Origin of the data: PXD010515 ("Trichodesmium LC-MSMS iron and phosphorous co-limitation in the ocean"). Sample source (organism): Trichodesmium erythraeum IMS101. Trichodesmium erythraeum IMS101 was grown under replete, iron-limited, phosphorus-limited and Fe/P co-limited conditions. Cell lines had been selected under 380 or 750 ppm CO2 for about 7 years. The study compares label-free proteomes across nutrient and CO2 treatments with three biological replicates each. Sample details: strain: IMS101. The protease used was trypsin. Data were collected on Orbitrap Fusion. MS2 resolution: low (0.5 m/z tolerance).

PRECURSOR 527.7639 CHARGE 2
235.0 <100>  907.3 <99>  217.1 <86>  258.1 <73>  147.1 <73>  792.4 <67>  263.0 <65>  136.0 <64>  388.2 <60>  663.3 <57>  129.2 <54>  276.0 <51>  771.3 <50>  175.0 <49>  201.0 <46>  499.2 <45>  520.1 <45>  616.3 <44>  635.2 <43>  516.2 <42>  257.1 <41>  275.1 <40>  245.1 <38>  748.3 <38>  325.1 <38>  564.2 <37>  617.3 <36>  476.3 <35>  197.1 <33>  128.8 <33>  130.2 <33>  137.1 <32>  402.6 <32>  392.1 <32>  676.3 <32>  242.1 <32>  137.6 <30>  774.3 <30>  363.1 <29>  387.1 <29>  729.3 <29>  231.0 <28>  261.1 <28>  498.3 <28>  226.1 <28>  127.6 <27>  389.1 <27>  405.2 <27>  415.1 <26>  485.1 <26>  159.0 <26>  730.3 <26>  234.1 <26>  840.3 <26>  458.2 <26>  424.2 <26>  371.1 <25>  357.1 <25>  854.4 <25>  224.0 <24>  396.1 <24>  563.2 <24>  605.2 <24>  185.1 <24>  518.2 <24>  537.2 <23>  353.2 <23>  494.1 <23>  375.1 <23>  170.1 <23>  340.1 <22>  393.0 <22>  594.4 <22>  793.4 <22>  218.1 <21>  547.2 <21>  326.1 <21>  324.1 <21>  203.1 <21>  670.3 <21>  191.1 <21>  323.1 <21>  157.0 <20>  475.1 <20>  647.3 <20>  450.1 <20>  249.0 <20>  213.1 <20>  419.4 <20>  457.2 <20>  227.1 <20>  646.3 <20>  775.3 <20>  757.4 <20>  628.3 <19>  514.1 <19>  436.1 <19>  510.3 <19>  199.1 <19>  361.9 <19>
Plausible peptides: {"FDEFQLQK": 0.99}
Modified residues: none; Calculated monoisotopic mass: 1053.5131 Da; Error: +0.1 ppm; Cleavages seen: 7 of 7; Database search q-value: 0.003; Source protein: Metallophosphoesterase (Tery_0082, Q11A84); Residues: 590-597
Assigned peaks:
mz,ion
235.0,a2
907.3,y7
147.1,y1
792.4,y6
263.0,b2
388.2,y3
663.3,y5
516.2,y4
257.1,y2-H2O
275.1,y2
392.1,b3
774.3,y6-H2O
793.4,y6 13C
646.3,y5-NH3